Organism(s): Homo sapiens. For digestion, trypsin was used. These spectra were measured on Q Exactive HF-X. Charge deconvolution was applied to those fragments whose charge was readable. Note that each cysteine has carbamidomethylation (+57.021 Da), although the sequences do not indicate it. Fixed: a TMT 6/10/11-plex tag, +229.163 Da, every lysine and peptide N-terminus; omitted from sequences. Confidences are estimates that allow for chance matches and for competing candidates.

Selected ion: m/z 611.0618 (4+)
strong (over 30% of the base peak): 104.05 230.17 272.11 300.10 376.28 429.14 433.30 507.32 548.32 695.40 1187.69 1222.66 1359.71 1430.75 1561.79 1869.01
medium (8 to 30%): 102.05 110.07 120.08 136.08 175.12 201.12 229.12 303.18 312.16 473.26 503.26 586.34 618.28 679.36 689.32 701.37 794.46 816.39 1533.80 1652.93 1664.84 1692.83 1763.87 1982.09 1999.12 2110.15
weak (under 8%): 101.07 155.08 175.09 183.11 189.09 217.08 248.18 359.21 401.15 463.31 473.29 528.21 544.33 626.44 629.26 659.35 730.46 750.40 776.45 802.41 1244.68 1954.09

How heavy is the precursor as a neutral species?
That works out to 2440.218 Da: (m/z − 1.00728) × 4.

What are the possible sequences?
ENIDDAKDAMMAMNGK
How sure: very likely, 90%

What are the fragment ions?
376.28 -> y1+ | 433.30 -> y2+ | 359.21 -> b1+ | 473.26 -> b2+ | 586.34 -> b3+ | 701.37 -> b4+ | 816.39 -> b5+ | 1244.68 -> b7+ | 1359.71 -> b8+ | 1430.75 -> b9+ | 1561.79 -> b10+ | 1692.83 -> b11+ | 1763.87 -> b12+ | 1533.80 -> a10+ | 1664.84 -> a11+ | 544.33 -> internal DAK | 659.35 -> internal DDAK | 102.05 -> E immonium | 104.05 -> M immonium | 230.17 -> tag ion

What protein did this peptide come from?
Cold-inducible RNA-binding protein (CIRBP, Q14011), residues 55 to 70.